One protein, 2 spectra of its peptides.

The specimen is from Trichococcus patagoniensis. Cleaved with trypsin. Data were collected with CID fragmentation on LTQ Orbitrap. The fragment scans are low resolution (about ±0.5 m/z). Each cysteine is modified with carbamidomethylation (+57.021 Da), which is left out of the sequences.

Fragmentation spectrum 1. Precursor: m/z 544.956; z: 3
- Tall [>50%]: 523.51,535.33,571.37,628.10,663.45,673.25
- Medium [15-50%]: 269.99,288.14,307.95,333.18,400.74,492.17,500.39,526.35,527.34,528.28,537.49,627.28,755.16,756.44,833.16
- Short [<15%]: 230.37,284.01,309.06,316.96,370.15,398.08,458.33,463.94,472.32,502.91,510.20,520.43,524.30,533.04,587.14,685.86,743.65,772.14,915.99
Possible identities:
- M[+15.9949]CAILLDTKGPEIR | almost certain
Peak labels:
  288.14 y2
  307.95 b2
  400.74 y7^2
  458.33 y8^2
  492.17 b4
  571.37 y5 or y10^2
  587.14 b5-H2O
  628.10 y11^2
  663.45 y12^2
  673.25 b12^2
  743.65 y13^2
  833.16 b7

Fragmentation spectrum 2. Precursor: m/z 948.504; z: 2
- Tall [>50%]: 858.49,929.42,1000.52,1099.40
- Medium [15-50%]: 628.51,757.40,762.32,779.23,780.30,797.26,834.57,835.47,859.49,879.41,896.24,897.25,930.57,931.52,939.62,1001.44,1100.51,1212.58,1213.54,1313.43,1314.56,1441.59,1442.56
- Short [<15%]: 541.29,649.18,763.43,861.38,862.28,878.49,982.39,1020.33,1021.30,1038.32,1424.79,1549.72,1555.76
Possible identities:
- NLNIQTIVAATESGHTAR | almost certain
Peak labels:
  541.29 y5
  628.51 y6
  757.40 y7
  779.23 b7-H2O
  797.26 b7
  858.49 y8
  859.49 y8 iso1
  861.38 b17^2
  878.49 b8-H2O
  879.41 b8-NH3
  896.24 b8
  929.42 y9
  930.57 y9 iso1
  939.62 precursor-H2O^2
  982.39 y10-H2O
  1000.52 y10
  1001.44 y10 iso1
  1038.32 b10
  1099.40 y11
  1100.51 y11 iso1
  1212.58 y12
  1213.54 y12 iso1
  1313.43 y13
  1314.56 y13 iso1
  1441.59 y14
  1442.56 y14 iso1
  1549.72 b15

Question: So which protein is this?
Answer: Pyruvate kinase (C8U37_10753, A0A2T5ILI6).

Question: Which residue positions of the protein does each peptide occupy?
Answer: MCAILLDTKGPEIR (60-73), NLNIQTIVAATESGHTAR (369-386).

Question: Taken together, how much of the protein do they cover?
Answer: 32 of 585 residues; coverage 5%.